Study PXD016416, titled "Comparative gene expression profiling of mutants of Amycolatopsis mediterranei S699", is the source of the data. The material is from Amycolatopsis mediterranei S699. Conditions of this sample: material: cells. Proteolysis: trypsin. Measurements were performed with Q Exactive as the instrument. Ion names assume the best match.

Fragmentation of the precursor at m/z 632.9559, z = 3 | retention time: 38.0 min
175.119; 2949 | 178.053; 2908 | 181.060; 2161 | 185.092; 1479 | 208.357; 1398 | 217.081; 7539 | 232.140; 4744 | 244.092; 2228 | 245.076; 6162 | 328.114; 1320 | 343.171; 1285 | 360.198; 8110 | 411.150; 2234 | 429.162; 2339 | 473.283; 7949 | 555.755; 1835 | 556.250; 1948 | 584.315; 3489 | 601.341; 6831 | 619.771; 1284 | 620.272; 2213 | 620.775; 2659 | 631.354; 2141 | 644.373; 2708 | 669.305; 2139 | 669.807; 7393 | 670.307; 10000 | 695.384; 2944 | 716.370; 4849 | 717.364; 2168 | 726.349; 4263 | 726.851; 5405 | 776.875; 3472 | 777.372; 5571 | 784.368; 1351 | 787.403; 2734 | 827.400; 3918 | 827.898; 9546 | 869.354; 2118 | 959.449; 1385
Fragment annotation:
- y1 +R, 175.119
- y2 +G, 232.140
- y3 +Q, 360.198
- y4 +I, 473.283
- y5 +Q, 601.341
- y6 +D, 716.370
- y7 +A, 787.403
- y9 +GD, 959.449
- y12 2+ +E(na)GA, 619.771
- y13 2+ +V, 669.305
- b2 +DE, 245.076
- y3-NH3, 343.171
- y5-NH3, 584.315
- b3-H2O, 328.114
- b4-H2O, 429.162
- a2, 217.081
- internal DQ, 244.092
Match: DETTIVEGAGDADQIQGR + a sodium ion in place of a proton (+21.982 Da) (site open)
Confidence: 90%
Observed mass: 1895.846 Da